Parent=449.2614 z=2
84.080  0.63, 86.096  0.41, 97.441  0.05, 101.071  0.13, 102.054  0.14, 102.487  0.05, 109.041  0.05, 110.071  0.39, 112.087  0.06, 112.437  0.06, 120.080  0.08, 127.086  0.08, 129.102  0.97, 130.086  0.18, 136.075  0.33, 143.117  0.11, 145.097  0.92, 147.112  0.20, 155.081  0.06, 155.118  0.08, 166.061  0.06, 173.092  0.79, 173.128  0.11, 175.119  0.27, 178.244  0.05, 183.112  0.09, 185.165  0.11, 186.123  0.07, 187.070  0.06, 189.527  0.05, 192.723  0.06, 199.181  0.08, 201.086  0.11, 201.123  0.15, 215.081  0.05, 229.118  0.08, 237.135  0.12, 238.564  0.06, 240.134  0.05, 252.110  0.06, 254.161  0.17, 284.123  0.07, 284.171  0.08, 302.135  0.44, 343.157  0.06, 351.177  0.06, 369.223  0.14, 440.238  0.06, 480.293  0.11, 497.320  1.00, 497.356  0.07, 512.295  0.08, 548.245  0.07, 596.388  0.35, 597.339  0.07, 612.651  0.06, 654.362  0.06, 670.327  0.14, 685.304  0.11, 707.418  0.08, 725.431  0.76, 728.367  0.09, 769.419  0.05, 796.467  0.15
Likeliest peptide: TAEVPRPK
Probability: 99%
Molecular formula: C39H68N12O12; Theoretical neutral mass: 896.5080 Da; Cleavages seen: 6 of 7; Neutral mass: 896.508 Da; Residues whose order the peaks leave open: P5-R6
Peak annotations: imm K-NH3 84.080; imm E 102.054; imm R-NH3 112.087; y1-H2O 129.102; y1-NH3 130.086; a2 145.097; y1 147.112; b2-H2O 155.081; b2 173.092; int(AE) 201.086; int(EV-CO) 201.123; int(EV) 229.118; int(PR) 254.161; b3-H2O 284.123; b3 302.135; y4-NH3 480.293; y4 497.320; y5 596.388; b6 654.362; y6-H2O 707.418; y6 725.431; y7 796.467

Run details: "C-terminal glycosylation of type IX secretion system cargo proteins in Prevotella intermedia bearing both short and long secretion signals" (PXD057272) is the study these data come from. The sample was sourced from Prevotella intermedia ATCC 25611 = DSM 20706. Proteolysis: trypsin. The instrument used was Orbitrap Fusion Lumos.